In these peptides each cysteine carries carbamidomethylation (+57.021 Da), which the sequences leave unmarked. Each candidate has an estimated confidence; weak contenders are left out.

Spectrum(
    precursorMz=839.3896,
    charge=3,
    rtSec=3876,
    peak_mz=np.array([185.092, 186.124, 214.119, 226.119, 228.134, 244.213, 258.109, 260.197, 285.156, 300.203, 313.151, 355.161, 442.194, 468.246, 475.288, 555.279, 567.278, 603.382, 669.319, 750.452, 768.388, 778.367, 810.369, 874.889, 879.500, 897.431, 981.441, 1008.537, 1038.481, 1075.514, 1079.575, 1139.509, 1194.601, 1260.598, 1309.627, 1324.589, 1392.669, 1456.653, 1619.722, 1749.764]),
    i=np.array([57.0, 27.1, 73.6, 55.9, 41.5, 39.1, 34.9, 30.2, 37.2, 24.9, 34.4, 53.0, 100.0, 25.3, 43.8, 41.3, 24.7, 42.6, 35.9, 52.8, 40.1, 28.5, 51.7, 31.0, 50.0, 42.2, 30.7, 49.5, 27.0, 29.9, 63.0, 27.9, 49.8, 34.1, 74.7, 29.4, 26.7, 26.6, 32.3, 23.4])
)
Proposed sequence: SPQELNVEYM[Oxidation]DDAEEFKNTIK
P(correct): 98%
Matched intensity: 84%
Backbone bonds with an ion: 17 of 20
Protein match: Myosin heavy chain (EHI_110180, C4LU72)
Residues the ladder does not order: S1-P2, N18-T19, I20-K21
Ion assignments: 442.194 (b4), 1309.627 (y11), 214.119 (internal-NV), 1079.575 (y9), 185.092 (b2), 226.119 (internal-PQ), 355.161 (internal-PQE), 750.452 (y6), 810.369 (y13(2+)), 879.500 (y7), 1194.601 (y10), 1008.537 (y8), 475.288 (y4), 603.382 (y5), 897.431 (b8), 228.134 (internal-LN), 555.279 (b5), 768.388 (b7), 285.156 (a3), 669.319 (b6), 258.109 (internal-QE), 313.151 (b3), 1619.722 (y13), 874.889 (y14(2+)), 981.441 (y16(2+)), 260.197 (y2), 778.367 (y13-CH4SO(2+)), 186.124 (internal-NV-CO), 1392.669 (y12-CH4SO), 1456.653 (y12), 468.246 (internal-PQEL)

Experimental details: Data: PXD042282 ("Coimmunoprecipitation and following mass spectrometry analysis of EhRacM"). The biological material was derived from Entamoeba histolytica HM-1:IMSS. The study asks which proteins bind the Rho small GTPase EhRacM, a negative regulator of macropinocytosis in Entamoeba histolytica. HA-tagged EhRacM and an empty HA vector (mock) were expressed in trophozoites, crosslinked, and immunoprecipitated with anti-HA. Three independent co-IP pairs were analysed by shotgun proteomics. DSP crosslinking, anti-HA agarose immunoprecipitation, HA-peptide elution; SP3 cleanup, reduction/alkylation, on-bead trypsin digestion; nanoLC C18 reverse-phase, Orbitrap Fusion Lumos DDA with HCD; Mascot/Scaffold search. Experimental condition: strain: HM-1:IMSS; material: trophozoites; genotype: HA-EhRacM overexpression; treatment: DSP crosslinking; medium: BIS medium; extract: anti-HA co-immunoprecipitation eluate. Enzyme used for proteolysis: trypsin. For these measurements the instrument was Orbitrap Fusion Lumos.